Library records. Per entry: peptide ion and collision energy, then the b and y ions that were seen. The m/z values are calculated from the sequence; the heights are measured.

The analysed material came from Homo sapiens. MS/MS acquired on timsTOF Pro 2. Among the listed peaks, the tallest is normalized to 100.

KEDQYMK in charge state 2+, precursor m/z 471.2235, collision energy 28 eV
    258.145(28) (b2)
    278.153(78) (y2)
    373.172(23) (b3)
    441.217(70) (y3)
    501.230(75) (b4)
    569.275(67) (y4)
    664.294(91) (b5)
    684.302(67) (y5)
    795.334(83) (b6)
    813.345(100) (y6)

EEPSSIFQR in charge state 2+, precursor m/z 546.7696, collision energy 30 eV
    259.092(14) (b2)
    303.178(16) (y2)
    356.145(13) (b3)
    443.177(6) (b4)
    450.246(18) (y3)
    563.330(34) (y4)
    650.362(21) (y5)
    737.394(45) (y6)
    834.447(100) (y7)

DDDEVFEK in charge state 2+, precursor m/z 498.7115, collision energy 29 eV
    231.061(39) (b2)
    276.155(68) (y2)
    346.088(100) (b3)
    423.224(98) (y3)
    475.131(36) (b4)
    522.292(42) (y4)
    651.335(55) (y5)
    766.362(68) (y6)
    881.389(36) (y7)

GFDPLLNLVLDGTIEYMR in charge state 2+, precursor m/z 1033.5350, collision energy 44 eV
    306.159(45) (y2)
    417.177(83) (b4)
    469.223(100) (y3)
    530.261(98) (b5)
    598.265(21) (y4)
    643.345(81) (b6)
    757.388(96) (b7)
    870.472(70) (b8)
    1097.530(21) (y9)
    1196.598(79) (y10)

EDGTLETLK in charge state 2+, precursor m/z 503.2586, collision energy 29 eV
    245.077(58) (b2)
    260.197(28) (y2)
    361.245(24) (y3)
    403.146(12) (b4)
    490.287(67) (y4)
    516.230(30) (b5)
    603.371(100) (y5)
    704.419(15) (y6)
    761.440(36) (y7)
    876.467(20) (y8)

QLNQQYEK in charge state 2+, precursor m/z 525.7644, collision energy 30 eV
    276.155(42) (y2)
    356.193(21) (b3)
    439.219(70) (y3)
    567.277(20) (y4)
    612.310(9) (b5)
    695.336(39) (y5)
    809.379(100) (y6)

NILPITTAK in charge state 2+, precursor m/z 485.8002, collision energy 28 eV
    228.134(9) (b2)
    319.198(12) (y3)
    341.218(37) (b3)
    420.245(16) (y4)
    533.329(7) (y5)
    630.382(100) (y6)
    743.466(36) (y7)
    753.451(14) (b7)

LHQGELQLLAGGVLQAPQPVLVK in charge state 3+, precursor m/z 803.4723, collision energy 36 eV
    246.181(10) (y2)
    359.265(40) (y3)
    379.209(22) (b3)
    390.753(49) (y7++)
    403.711(70) (b7++)
    426.271(60) (y8++)
    436.230(25) (b4)
    460.253(49) (b8++)
    490.300(37) (y9++)
    516.795(43) (b9++)
    546.842(38) (y10++)
    552.314(36) (b10++)
    555.386(47) (y5)
    565.273(41) (b5)
    580.825(57) (b11++)
    609.336(100) (b12++)
    624.887(40) (y12++)
    653.398(53) (y13++)
    658.870(26) (b13++)
    678.357(40) (b6)
    683.445(47) (y6)
    688.917(43) (y14++)
    715.412(10) (b14++)
    745.459(20) (y15++)
    779.441(35) (b15++)
    780.498(96) (y7)
    806.416(20) (b7)
    814.960(89) (b16++)
    851.535(49) (y8)
    919.500(44) (b8)
    927.515(35) (b18++)
    979.594(37) (y9)
    1032.584(31) (b9)
    1092.678(22) (y10)
    1103.621(21) (b10)
    1160.642(25) (b11)
    1217.664(10) (b12)
    1316.732(23) (b13)

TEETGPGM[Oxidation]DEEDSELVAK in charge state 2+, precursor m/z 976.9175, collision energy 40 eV
    360.140(100) (b3)
    461.188(66) (b4)
    518.209(37) (b5)
    559.345(36) (y5)
    646.377(16) (y6)
    890.447(34) (y8)
    934.346(30) (b9)
    1134.516(15) (y10)